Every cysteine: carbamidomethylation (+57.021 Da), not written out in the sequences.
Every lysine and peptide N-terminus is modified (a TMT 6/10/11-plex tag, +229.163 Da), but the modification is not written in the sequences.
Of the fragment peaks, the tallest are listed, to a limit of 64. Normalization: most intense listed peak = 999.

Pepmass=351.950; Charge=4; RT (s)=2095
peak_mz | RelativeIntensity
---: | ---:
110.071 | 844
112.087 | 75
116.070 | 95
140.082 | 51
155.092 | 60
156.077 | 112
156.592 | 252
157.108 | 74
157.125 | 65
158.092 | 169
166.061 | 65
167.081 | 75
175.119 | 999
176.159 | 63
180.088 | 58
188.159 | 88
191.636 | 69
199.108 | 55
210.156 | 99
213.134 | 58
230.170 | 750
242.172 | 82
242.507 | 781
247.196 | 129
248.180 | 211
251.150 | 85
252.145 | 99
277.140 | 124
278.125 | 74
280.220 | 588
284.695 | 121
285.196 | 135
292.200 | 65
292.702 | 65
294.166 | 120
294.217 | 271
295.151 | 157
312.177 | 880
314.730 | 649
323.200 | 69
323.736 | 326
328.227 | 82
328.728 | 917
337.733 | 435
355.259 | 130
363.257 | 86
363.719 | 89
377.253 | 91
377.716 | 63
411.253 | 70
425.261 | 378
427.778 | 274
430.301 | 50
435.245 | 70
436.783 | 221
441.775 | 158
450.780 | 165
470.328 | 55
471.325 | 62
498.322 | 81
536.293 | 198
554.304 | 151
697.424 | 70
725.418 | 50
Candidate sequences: {"KS[+79.9663]PEIHR": "99%"}
Elemental formula: C53[13C]8H104N15[15N]2O18P | Theoretical neutral mass: 1403.7692 Da | Bond coverage: 6 of 6 | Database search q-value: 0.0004 | Precursor neutral mass: 1403.771 Da
Fragment annotation:
175.119  y1+
312.177  y2+
156.592  y2++
425.261  y3+
213.134  y3++
554.304  y4+
294.217  b1++
377.716  b2++
157.108  y1-H2O+
158.092  y1-NH3+
294.166  y2-H2O+
295.151  y2-NH3+
536.293  y4-H2O+
328.728  b2-H3PO4++
377.253  b3-H3PO4++
441.775  b4-H3PO4++
498.322  b5-H3PO4++
251.150  IH internal
110.071  imm H
112.087  imm R-NH3
230.170  cleaved tag

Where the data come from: The sample was prepared from Homo sapiens. Proteins were cut into peptides with trypsin. Run on Q Exactive.